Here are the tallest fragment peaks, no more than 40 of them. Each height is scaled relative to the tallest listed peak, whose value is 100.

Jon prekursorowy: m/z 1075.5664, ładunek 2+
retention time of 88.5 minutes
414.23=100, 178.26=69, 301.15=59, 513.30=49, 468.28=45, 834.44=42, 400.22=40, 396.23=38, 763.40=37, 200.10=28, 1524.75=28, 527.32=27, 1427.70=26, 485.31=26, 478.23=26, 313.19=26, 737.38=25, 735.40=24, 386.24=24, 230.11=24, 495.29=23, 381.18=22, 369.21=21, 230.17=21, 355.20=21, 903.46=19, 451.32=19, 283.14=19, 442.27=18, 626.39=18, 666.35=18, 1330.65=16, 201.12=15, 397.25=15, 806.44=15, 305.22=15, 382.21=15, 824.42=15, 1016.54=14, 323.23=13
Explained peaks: 301.15: internal-TGAA, 513.30: b6, 400.22: b5, 200.10: internal-GAA, 1524.75: y16, 1427.70: y15, 485.31: a6, 478.23: internal-PPPGE, 313.19: internal-GAAL, 230.11: internal-TGA, 495.29: b6-H2O, 381.18: internal-PPGE, 626.39: b7, 1330.65: y14, 201.12: b2, 382.21: b5-H2O
Peptide: VTGAALIPPPGETALASLGQASE
Assignment confidence: good, 90%
Mass error: -3.9 ppm
Bonds covered: 6 of 22
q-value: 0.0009
From protein: NADH dehydrogenase [ubiquinone] 1 alpha subcomplex assembly factor 3 (Ndufaf3, Q9JKL4)
Protein's organism: Mus musculus
Precursor neutral mass: 2149.118 Da

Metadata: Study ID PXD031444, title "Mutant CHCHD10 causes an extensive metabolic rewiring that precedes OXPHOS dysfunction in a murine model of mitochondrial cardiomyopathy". The sample was sourced from Mus musculus. Sample conditions: material: heart. Cleaved with trypsin. The instrument was Orbitrap Fusion Lumos, and the fragmentation method was HCD.